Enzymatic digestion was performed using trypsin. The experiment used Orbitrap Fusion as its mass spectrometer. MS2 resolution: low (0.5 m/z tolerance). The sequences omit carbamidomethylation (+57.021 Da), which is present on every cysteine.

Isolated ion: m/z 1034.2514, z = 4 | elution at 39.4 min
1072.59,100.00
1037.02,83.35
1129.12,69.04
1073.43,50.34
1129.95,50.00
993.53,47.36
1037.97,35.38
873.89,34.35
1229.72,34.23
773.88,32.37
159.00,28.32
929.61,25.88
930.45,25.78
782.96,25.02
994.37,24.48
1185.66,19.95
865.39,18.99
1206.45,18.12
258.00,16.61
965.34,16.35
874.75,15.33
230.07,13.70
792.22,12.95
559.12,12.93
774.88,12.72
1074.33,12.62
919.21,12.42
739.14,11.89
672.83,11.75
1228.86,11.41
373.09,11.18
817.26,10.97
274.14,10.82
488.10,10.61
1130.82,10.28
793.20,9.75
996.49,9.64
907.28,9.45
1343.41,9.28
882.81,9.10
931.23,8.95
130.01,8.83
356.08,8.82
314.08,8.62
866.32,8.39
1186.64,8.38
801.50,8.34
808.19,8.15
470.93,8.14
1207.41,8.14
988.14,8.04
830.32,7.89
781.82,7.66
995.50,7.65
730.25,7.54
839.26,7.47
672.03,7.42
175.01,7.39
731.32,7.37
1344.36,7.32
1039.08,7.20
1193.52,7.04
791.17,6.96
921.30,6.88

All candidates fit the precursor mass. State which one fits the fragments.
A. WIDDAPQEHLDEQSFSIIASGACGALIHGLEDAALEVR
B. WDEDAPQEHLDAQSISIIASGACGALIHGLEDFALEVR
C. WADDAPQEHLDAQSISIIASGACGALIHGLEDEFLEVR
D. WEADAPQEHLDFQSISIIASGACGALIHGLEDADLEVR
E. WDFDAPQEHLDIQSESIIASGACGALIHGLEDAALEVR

C, peptide WADDAPQEHLDAQSISIIASGACGALIHGLEDEFLEVR.

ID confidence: almost certain
Matched peaks: y(1) +R = 175.01; y(2) +V = 274.14; y(6) = 792.22; y(7) +D = 907.28; y(10) +GLE = 1206.45; y(11) +H = 1343.41; y(11)++ = 672.03; y(18)++ = 993.53; y(19)++ +S = 1037.02; y(20)++ +A = 1072.59; y(21)++ +I = 1129.12; y(22)++ +I = 1185.66; y(23)++ +S = 1228.86; b(2) +WA = 258.00; b(3) +D = 373.09; b(4) +D = 488.10; b(5) +A = 559.12; b(13)++ = 739.14; b(14)++ +S = 782.96; b(15)++ +I = 839.26; b(16)++ +S = 882.81; a(2) = 230.07; Imm-W = 159.00; y(10) iso1 = 1207.41; y(11) iso1 = 1344.36